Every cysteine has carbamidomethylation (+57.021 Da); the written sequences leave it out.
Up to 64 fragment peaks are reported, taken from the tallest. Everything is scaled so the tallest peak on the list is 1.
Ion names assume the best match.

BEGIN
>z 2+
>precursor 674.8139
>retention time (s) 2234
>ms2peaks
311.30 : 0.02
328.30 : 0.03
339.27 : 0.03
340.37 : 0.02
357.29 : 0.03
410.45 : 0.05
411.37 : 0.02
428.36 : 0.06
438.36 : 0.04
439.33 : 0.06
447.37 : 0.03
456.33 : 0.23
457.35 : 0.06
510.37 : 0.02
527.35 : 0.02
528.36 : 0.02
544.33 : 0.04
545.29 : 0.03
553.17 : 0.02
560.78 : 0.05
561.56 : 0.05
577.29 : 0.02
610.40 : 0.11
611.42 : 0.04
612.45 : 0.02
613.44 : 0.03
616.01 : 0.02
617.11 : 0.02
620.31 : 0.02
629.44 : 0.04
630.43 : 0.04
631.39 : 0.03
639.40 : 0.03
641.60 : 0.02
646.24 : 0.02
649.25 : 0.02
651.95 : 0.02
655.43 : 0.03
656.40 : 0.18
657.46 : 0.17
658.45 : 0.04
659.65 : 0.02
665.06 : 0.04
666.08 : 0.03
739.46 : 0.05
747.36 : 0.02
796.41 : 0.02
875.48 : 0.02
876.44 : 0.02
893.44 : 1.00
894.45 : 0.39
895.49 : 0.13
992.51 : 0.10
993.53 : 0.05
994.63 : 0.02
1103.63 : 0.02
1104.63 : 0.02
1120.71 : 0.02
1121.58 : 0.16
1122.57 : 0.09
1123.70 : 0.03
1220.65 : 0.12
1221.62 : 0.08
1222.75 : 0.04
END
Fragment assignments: 796.41: y6; 893.44: y7 +P; 447.37: y7^2+; 992.51: y8 +V; 1121.58: y9 +E; 1220.65: y10 +V; 357.29: b3 +KVE; 456.33: b4 +V; 1103.63: y9-H2O; 339.27: b3-H2O; 438.36: b4-H2O; 439.33: b4-NH3; 428.36: a4; 610.40: b6 or y4; 457.35: b4 M+1; 894.45: y7 M+1; 993.53: y8 M+1; 1104.63: y9-H2O M+1; 1122.57: y9 M+1; 1221.62: y10 M+1
Leading candidate: KVEVPGECCE[Methyl]K (0.45); or KVEVPGE[Methyl]CCEK (0.40); or anything else (0.15)
The fragments leave the site open.
Protein match: CCN family member 3 (CCN3, P48745)
Protein's organism: Homo sapiens
Neutral mass: 1347.613 Da

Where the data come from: Sample organism: Homo sapiens. Experimental condition: material: carotid atherosclerotic plaque tissue; clinical group: carotid atherosclerosis; method: SDS-PAGE in-gel tryptic digest, label-free LC-MS/MS; fraction: gel band 11. Proteins were cut into peptides with trypsin. Fragmentation method: CID. Expect fragment mass errors of up to 0.5 m/z.